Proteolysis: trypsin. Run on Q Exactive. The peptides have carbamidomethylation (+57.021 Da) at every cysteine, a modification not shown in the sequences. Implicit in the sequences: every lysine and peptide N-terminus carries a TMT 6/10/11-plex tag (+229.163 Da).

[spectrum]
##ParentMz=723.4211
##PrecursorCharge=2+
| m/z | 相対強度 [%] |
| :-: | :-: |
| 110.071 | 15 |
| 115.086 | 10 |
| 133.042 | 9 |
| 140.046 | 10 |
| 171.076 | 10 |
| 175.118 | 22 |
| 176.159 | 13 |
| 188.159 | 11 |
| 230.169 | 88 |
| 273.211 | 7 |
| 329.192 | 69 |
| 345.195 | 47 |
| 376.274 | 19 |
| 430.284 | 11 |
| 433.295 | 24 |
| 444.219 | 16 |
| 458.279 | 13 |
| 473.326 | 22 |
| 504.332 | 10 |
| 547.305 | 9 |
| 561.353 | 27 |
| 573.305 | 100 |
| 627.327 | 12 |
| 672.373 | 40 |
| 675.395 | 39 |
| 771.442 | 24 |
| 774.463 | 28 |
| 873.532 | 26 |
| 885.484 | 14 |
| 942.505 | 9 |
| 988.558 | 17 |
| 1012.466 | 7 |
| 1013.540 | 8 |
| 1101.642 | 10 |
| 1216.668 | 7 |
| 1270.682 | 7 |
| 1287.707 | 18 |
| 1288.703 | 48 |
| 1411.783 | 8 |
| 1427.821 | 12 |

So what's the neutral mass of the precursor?
The m/z less the proton mass (1.00728), all multiplied by 2, is 1444.828 Da.

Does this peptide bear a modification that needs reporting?
No.

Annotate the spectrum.
y1 (376.274), y2 (433.295), y3 (504.332), y4 (561.353), y5 (675.395), y6 (774.463), y7 (873.532), y8 (988.558), y9 (1101.642), b1 (345.195), b2 (458.279), b3 (573.305), b4 (672.373), b5 (771.442), b6 (885.484), b7 (942.505), b8 (1013.540), a2 (430.284), cleaved tag (230.169)

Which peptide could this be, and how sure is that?
  DIDVVNGAGK - 0.99